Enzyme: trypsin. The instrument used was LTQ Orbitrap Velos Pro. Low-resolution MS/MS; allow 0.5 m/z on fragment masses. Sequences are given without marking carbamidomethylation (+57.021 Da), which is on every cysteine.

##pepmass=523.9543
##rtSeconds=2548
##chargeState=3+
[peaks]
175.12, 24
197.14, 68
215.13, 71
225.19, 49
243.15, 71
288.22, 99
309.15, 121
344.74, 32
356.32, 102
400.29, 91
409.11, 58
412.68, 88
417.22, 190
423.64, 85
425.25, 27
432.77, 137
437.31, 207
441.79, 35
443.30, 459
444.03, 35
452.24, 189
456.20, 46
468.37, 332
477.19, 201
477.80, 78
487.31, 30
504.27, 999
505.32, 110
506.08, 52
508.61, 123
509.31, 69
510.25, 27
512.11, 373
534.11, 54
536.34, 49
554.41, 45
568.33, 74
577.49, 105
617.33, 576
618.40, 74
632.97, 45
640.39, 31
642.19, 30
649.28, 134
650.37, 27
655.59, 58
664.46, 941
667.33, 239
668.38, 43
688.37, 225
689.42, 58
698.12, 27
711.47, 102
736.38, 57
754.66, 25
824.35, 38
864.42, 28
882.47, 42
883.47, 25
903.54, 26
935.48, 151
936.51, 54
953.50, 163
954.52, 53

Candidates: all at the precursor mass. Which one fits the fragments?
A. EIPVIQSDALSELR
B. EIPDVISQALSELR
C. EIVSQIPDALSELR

B: EIPDVISQALSELR. b and y ion matches: 13 for A, 19 for B and 12 for C.

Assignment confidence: near certain, 99%
Annotation:
175.12  y1
215.13  a2
225.19  b2-H2O
243.15  b2
288.22  y2
309.15  y5++
417.22  y3
432.77  b8-H2O++
441.79  b8++
443.30  y8-H2O++
452.24  y8++
468.37  b9-H2O++
477.19  b9++
504.27  y4
505.32  y4 iso1
508.61  y9++
536.34  b5-H2O
554.41  b5
568.33  b11-H2O++
577.49  b11++
617.33  y5
618.40  y5 iso1
649.28  b6-H2O
650.37  b6-H2O iso1
664.46  y12++
667.33  b6
668.38  b6 iso1
688.37  y6
736.38  b7-H2O
864.42  b8-H2O
882.47  b8
883.47  b8 iso1
903.54  y8
935.48  b9-H2O
936.51  b9-H2O iso1
953.50  b9
954.52  b9 iso1